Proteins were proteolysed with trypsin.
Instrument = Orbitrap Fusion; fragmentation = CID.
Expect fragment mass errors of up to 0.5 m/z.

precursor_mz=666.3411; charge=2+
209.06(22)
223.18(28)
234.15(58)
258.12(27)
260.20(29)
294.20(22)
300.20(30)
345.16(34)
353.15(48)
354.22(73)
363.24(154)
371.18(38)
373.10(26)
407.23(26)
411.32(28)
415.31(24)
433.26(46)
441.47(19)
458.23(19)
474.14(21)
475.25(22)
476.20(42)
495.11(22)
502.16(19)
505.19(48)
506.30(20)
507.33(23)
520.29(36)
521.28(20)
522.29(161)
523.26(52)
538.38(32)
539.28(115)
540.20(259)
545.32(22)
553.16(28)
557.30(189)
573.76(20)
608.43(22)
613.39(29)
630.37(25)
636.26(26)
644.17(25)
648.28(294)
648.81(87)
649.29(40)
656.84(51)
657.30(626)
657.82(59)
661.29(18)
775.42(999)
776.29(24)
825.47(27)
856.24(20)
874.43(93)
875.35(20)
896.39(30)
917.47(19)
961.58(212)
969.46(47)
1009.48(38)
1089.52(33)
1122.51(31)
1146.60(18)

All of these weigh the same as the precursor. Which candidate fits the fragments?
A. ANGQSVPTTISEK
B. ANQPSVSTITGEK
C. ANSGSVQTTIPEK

A
b and y ions matched: 15 for A, 5 for B and 8 for C.

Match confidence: 0.99
Peak assignments:
m/z 258.12: y2-H2O
m/z 345.16: y3-H2O
m/z 353.15: b4-H2O
m/z 354.22: b4-NH3
m/z 363.24: y3
m/z 371.18: b4
m/z 476.20: y4
m/z 539.28: b6-H2O
m/z 540.20: b6-NH3
m/z 545.32: y10++
m/z 557.30: b6
m/z 573.76: y11++
m/z 636.26: b7-H2O
m/z 657.30: p-H2O++
m/z 775.42: y7
m/z 776.29: y7 isotope
m/z 874.43: y8
m/z 875.35: y8 isotope
m/z 961.58: y9
m/z 969.46: b10
m/z 1089.52: y10
m/z 1146.60: y11